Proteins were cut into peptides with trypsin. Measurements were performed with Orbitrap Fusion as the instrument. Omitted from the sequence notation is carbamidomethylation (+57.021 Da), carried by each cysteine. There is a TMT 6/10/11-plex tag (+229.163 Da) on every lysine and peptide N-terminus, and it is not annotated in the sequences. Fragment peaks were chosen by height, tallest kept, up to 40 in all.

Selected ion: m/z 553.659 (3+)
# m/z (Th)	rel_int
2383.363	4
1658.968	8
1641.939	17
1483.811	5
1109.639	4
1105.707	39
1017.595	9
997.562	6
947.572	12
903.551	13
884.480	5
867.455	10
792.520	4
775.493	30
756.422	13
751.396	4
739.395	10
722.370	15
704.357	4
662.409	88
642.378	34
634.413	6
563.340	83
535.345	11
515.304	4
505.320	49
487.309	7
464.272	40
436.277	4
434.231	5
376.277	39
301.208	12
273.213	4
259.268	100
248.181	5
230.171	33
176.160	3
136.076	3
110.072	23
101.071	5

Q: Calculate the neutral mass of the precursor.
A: A neutral mass of 1657.955 Da follows from (m/z − 1.00728) × 3.

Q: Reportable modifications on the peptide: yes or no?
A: No, none.

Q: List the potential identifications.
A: AYVVLQNHEK (confident)

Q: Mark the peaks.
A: immonium Q 101.071, immonium H 110.072, immonium Y 136.076, whole tag 230.171, a1 273.213, b1 301.208, y1 376.277, y5-NH3²⁺ 434.231, a2 436.277, b2 464.272, y2-H2O 487.309, y2 505.320, a3 535.345, b3 563.340, a4 634.413, y3 642.378, b4 662.409, y4-NH3 739.395, y4 756.422, b5 775.493, y5-NH3 867.455, y5 884.480, b6 903.551, y6 997.562, b7 1017.595, parent 1658.968

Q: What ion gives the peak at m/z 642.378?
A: It is y3 at m/z 642.378: the last 3 residues (HEK), charge 1+.

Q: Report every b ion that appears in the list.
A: b1, b2, b3, b4, b5, b6 and b7.

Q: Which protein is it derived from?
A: Uncharacterized acyl--CoA ligase YtcI (ytcI, C0SPB0), residues 462 to 471.